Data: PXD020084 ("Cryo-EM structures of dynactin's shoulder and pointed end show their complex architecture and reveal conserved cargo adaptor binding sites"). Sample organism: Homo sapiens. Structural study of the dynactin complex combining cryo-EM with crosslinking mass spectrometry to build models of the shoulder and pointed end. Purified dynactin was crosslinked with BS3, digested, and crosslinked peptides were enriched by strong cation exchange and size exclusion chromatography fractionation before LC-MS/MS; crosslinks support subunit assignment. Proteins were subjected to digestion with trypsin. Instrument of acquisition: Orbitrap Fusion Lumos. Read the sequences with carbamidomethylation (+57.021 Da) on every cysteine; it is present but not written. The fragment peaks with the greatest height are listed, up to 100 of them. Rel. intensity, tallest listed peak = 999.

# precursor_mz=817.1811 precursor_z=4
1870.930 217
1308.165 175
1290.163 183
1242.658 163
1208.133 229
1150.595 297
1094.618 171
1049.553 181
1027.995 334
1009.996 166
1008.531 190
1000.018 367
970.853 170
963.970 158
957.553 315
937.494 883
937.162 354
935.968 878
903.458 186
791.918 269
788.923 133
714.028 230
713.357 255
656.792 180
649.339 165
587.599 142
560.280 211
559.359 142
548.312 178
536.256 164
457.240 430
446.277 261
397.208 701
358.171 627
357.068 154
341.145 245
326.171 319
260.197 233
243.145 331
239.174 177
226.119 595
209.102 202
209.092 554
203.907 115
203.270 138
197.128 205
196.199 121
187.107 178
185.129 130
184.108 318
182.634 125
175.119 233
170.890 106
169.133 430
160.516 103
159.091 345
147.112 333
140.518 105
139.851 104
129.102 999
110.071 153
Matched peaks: imm(H) at 110.07, y1-H2O+ at 129.10, y1+ at 147.11, imm(W) at 159.09, VP-CO internal at 169.13, AL internal at 185.13, VP internal at 197.13, HA internal at 209.10, b2-NH3+ at 226.12, b2+ at 243.15, y2+ at 260.20, PVE internal at 326.17, b3-NH3+ at 341.15, b3+ at 358.17, PVEA internal at 397.21, y3+ at 446.28, b4+ at 457.24, y4+ at 559.36, y15++ at 935.97, y24+++ at 937.16, y24+++ M+1 at 937.49, y8+ at 957.55, y16++ at 1000.02, y26+++ at 1008.53, y17++ at 1049.55, y9+ at 1094.62, y19++ at 1150.60, y21++ at 1242.66, b23++ at 1290.16, y15+ at 1870.93
Putative peptide: NKDVPVEALTTVKPYCNEIHAQAQLWLK, 0.99
Mods: only the fixed ones
Elemental formula: C147H233N39O43S
Theoretical neutral mass: 3264.6965 Da
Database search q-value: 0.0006
Observed mass: 3264.695 Da
Order not fixed by the main ion series: N1-K2, P5-E7, A8-L9, P14-I19, A21-A23